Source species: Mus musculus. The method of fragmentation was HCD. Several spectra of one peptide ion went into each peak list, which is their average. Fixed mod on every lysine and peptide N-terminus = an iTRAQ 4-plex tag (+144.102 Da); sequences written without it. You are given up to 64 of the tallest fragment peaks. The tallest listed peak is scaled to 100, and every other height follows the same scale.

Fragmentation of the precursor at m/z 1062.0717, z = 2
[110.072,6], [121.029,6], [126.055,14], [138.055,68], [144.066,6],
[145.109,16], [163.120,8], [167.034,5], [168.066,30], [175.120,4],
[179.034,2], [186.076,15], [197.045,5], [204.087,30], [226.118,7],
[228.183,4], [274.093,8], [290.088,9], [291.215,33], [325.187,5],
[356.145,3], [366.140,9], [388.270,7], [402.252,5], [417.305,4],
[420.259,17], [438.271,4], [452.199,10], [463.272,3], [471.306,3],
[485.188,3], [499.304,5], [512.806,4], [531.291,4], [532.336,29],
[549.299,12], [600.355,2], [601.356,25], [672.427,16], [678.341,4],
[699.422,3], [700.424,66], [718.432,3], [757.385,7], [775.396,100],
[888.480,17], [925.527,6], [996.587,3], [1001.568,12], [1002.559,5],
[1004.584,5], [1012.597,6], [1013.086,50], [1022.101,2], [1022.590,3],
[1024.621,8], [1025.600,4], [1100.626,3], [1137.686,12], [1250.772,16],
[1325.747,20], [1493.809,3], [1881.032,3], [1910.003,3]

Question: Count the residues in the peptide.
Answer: 14 residues long.

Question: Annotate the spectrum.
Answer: y5 = 775.40, b4-98 = 700.42, p-98^2 = 1013.09, y1 = 291.22, b2 = 532.34, b3-98 = 601.36, y10 = 1325.75, y6 = 888.48, y2 = 420.26, b9-98 = 1250.77, intact tag = 145.11, y7 = 1001.57, b8-98 = 1137.69, y3 = 549.30, b7-98 = 1024.62, y5-18 = 757.39, internal PQ = 226.12, b6-98 = 925.53, y2-18 = 402.25, y7 iso1 = 1002.56, internal VPQ = 325.19, b1 = 417.31, internal PQVL = 438.27, y3-18 = 531.29, b7-98^2 = 512.81, y4 = 678.34, y8 = 1100.63, y12-98 = 1493.81, internal PEEE = 485.19, internal PEE = 356.15

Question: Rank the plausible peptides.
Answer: KDS[+79.9663]VPQVLLPEEEK
Posterior probability: 99%
Could also be: n/a

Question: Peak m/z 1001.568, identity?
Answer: Ion: y7. m/z: 1001.568. Corresponds to the last 7 residues (LLPEEEK), charge 1+.